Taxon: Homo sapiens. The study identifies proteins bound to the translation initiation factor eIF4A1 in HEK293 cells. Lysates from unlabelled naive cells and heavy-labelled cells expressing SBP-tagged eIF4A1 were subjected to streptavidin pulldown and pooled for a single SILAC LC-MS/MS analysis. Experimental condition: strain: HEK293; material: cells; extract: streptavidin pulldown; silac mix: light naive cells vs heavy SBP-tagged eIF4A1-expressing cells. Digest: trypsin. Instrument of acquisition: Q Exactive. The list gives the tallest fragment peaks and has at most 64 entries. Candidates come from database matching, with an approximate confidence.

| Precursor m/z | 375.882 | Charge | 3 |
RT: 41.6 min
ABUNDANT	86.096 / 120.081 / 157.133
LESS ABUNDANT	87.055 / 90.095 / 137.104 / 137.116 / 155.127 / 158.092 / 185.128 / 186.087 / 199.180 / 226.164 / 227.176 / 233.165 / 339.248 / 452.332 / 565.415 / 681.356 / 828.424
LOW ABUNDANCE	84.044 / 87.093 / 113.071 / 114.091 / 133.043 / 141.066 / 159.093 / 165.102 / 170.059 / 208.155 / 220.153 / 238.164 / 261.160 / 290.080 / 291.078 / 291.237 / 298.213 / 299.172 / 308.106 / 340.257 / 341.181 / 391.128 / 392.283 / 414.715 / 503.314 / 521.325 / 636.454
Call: AIIFC[+57.0215]ETK[+8.0142]K[+8.0142] - firm
Modifications: carbamidomethylation on C5, a heavy SILAC label on K8 and a heavy SILAC label on K9
Source protein: ATP-dependent RNA helicase DDX50 (DDX50, Q9BQ39)
Organism: Homo sapiens
Precursor neutral mass: 1124.624 Da
Order not shown by the fragments: A1-I2
Annotation: Imm-L/I at 86.096, a2 at 157.133, Imm-F at 120.081, y1-H2O at 137.116, IF-CO internal at 233.165, y1 at 155.127, y5 at 681.356, II-CO internal at 199.180, b2 at 185.128, II internal at 227.176, y6 at 828.424, TK[+8.0142] internal at 238.164, y3 at 392.283, y6++ at 414.715, C[+57.0215]E internal at 290.080, y2 at 291.237, C[+57.0215]ET internal at 391.128, FC[+57.0215] internal at 308.106, y4 at 521.325, b3 at 298.213, Imm-C(cam) at 133.043, IF internal at 261.160, y4-H2O at 503.314, TK[+8.0142]-H2O internal at 220.153, y5++ at 341.181, Imm-E-H2O at 84.044